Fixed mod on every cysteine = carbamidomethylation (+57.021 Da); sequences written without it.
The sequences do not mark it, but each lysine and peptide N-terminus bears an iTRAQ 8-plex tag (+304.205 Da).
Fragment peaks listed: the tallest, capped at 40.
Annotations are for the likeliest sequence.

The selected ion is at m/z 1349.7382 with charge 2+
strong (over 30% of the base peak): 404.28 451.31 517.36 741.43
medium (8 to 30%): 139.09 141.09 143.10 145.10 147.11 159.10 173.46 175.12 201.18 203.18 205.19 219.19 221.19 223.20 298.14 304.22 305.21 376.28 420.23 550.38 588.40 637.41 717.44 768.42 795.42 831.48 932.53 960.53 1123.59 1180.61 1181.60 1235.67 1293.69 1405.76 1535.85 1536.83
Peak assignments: 404.28 (b1), 517.36 (b2), 451.31 (y1), 588.40 (b3), 960.53 (b6), 1180.61 (b8), 1235.67 (y9), 717.44 (b4), 637.41 (y3), 376.28 (a1), 831.48 (b5), 1123.59 (b7), 1293.69 (b9), 298.14 (internal PAE), 550.38 (y2), 1405.76 (y11), 932.53 (a6)
Best candidate: VLAENEYGIGLPAETAESVK 0.99
Modified residues: only the fixed ones; Formula: C106[13C]14H196N28[15N]2O39; Calculated mass: 2697.4686 Da; Precursor error: -2.5 ppm; Intensity explained: 58%; Backbone bonds with an ion: 13 of 19; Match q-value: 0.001; Neutral mass: 2697.462 Da; Residues the ladder does not order: G10-L11, P12-E17

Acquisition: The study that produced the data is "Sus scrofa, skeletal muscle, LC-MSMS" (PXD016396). organism=Sus scrofa domesticus. Sample details: run type: fraction series; strain: Duroc x Landrace x Large White crossbred; material: longissimus dorsi skeletal muscle; multiplexed diets: control (1.31% lysine), lysine deficiency (0.83% lysine), lysine rescue, pooled reference; fraction: 12. The protein sample was treated with trypsin for digestion. MS2 spectra: HCD, acquired on Orbitrap Fusion.